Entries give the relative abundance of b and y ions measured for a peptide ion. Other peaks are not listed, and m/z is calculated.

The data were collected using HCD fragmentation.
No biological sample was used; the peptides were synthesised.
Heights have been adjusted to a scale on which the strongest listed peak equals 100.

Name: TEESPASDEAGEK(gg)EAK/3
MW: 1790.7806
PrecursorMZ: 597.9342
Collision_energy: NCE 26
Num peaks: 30
147.113 4 y1
218.150 7 y2
231.098 61 b2
347.193 3 y3
360.140 13 b3
388.201 5 y6++
423.719 7 y7++
447.172 10 b4
488.241 2 y8++
544.225 2 b5
545.754 3 y9++
589.270 3 y10++
589.330 4 y4
615.262 4 b6
624.789 3 y11++
673.315 100 y12++
702.294 2 b7
716.831 49 y13++
718.373 4 y5
775.394 26 y6
781.352 65 y14++
817.321 5 b8
845.874 6 y15++
846.432 13 y7
946.364 5 b9
975.474 4 y8
1090.501 4 y9
1177.533 5 y10
1248.570 2 y11
1345.623 2 y12

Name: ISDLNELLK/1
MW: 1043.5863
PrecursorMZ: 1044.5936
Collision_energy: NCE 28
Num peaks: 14
147.113 4 y1
260.197 8 y2
316.150 14 b3
373.281 27 y3
429.234 11 b4
502.324 24 y4
543.277 16 b5
616.366 31 y5
672.320 100 b6
729.451 50 y6
785.404 78 b7
844.477 19 y7
898.488 26 b8
931.509 12 y8

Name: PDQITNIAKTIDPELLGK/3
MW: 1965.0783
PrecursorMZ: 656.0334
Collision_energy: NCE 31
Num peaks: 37
147.113 21 y1
159.113 2 y3++
204.134 24 y2
213.087 17 b2
317.218 15 y3
328.703 5 y6++
341.146 30 b3
386.216 2 y7++
430.302 8 y4
454.230 12 b4
493.282 1 y9++
541.796 4 b10++
555.277 4 b5
557.329 8 y10++
559.345 2 y5
592.848 7 y11++
598.338 4 b11++
649.390 4 y12++
656.398 100 y6
669.320 5 b6
706.411 10 y13++
756.935 44 y14++
768.899 2 b14++
771.425 22 y7
782.404 6 b7
813.477 27 y15++
825.441 2 b15++
853.441 6 b8
877.507 16 y16++
884.509 9 y8
910.494 2 b17++
981.536 2 b9
985.556 18 y9
1082.584 3 b10
1113.651 7 y10
1184.688 8 y11
1310.695 2 b12

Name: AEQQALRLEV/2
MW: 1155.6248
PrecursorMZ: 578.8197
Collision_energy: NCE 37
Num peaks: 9
118.086 21 y1
201.087 44 b2
329.146 17 b3
516.314 41 y4
629.398 50 y5
700.435 100 y6
797.426 19 b7
828.494 83 y7
956.552 51 y8

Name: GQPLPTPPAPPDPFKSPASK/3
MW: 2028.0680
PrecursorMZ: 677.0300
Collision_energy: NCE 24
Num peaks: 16
186.087 26 b2
283.140 9 b3
396.224 13 b4
402.235 2 y4
431.245 6 y8++
585.811 6 y11++
669.856 3 y13++
718.383 61 y14++
768.906 4 y15++
817.433 100 y16++
861.483 4 y8
873.975 3 y17++
922.501 48 y18++
1170.615 3 y11
1338.705 1 y13
1435.758 2 y14

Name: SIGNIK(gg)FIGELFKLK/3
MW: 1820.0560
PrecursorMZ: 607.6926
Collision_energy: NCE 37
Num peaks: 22
147.113 23 y1
201.123 45 b2
258.145 8 b3
260.197 28 y2
372.188 10 b4
388.292 33 y3
389.247 10 y6++
474.300 4 y8++
485.272 9 b5
535.360 38 y4
648.444 29 y5
668.903 17 y10++
725.445 7 y11++
727.410 9 b6
777.487 9 y6
782.466 5 y12++
810.977 10 y13++
834.508 100 y7
874.478 7 b7
947.592 44 y8
1094.661 62 y9
1336.799 18 y10

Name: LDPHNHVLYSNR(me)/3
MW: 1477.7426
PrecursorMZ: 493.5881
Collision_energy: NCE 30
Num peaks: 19
189.135 9 y1
229.118 23 b2
303.178 2 y2
333.682 1 y5++
357.670 7 b6++
390.210 24 y3
407.204 8 b7++
451.746 3 y7++
508.767 17 y8++
553.273 91 y4
577.297 46 y9++
625.823 98 y10++
666.357 100 y5
683.337 6 y11++
714.332 19 b6
765.425 24 y6
813.400 2 b7
902.484 20 y7
1016.527 27 y8

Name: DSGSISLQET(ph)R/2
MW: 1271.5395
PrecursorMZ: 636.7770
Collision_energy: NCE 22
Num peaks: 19
175.119 2 y1
203.066 8 b2
260.088 3 b3
347.120 25 b4
460.204 15 b5
463.721 5 y7++
485.176 8 y3
507.237 2 y8++
535.748 16 y9++
547.236 6 b6
579.264 10 y10++
613.234 14 y4
660.320 5 b7
726.318 24 y5
788.378 2 b8
813.350 100 y6
926.434 30 y7
1013.466 6 y8
1070.488 10 y9

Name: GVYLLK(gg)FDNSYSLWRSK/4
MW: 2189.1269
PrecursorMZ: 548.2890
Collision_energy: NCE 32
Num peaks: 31
147.113 8 y1
157.097 36 b2
234.145 7 y2
288.666 4 y4++
320.160 38 b3
345.208 7 y5++
388.724 18 y6++
390.246 23 y3
433.245 10 b4
470.256 13 y7++
513.772 16 y8++
546.329 4 b5
548.943 17 y12+++
570.793 28 y9++
576.325 58 y4
586.637 42 y13+++
624.332 13 y14+++
628.307 38 y10++
678.686 15 y15+++
689.409 37 y5
701.841 85 y11++
776.441 100 y6
788.466 3 b6
822.910 64 y12++
879.452 79 y13++
935.994 14 y14++
939.505 25 y7
1026.537 11 y8
1140.580 8 y9
1255.607 7 y10
1402.675 13 y11

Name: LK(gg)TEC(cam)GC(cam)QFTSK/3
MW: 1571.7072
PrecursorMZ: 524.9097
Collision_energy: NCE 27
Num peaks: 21
147.113 43 y1
234.145 57 y2
293.663 10 b4++
335.193 46 y3
356.229 32 b2
373.679 14 b5++
385.679 20 y6++
402.189 17 b6++
414.189 9 y7++
482.205 9 b7++
482.261 80 y4
494.205 27 y8++
586.320 30 b4
609.250 10 y10++
610.320 95 y5
730.319 44 y11++
746.350 23 b5
770.350 68 y6
803.372 40 b6
827.372 100 y7
987.402 25 y8